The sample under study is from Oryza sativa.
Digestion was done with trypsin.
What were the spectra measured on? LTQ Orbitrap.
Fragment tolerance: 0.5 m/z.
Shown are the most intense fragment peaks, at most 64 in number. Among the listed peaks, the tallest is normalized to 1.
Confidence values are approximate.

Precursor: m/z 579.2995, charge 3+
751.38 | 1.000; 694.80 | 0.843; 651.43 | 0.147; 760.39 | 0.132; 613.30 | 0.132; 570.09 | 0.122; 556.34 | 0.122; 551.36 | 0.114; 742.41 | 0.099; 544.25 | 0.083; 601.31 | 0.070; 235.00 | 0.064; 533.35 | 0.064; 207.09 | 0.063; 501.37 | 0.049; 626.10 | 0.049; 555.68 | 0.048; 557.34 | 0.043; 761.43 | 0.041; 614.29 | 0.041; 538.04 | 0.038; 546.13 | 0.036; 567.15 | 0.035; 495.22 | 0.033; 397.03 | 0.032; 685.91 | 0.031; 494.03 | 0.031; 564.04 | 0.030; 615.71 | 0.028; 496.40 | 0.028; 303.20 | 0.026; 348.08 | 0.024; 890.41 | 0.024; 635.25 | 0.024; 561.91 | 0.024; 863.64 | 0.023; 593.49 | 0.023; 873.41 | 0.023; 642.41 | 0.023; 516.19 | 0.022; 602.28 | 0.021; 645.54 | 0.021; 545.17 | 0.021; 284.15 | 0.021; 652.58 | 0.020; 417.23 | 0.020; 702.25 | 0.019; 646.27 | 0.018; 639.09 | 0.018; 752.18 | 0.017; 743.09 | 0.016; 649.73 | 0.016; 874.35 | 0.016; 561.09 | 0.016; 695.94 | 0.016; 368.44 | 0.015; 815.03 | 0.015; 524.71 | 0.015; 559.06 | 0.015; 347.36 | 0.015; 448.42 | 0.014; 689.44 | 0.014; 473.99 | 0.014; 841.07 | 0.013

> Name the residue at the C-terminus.
Arginine, R.

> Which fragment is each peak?
207.09 -> a2; 235.00 -> b2; 348.08 -> b3; 533.35 -> y4; 551.36 -> y9(2+); 635.25 -> b6; 651.43 -> y11(2+); 694.80 -> y12(2+); 742.41 -> y13-H2O(2+); 751.38 -> y13(2+)

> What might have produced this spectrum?
  AYLSEAGNFHLPFNR (confident, 99%)

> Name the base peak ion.
The ion y13(2+) accounts for m/z 751.38: the last 13 residues (LSEAGNFHLPFNR), charge 2+.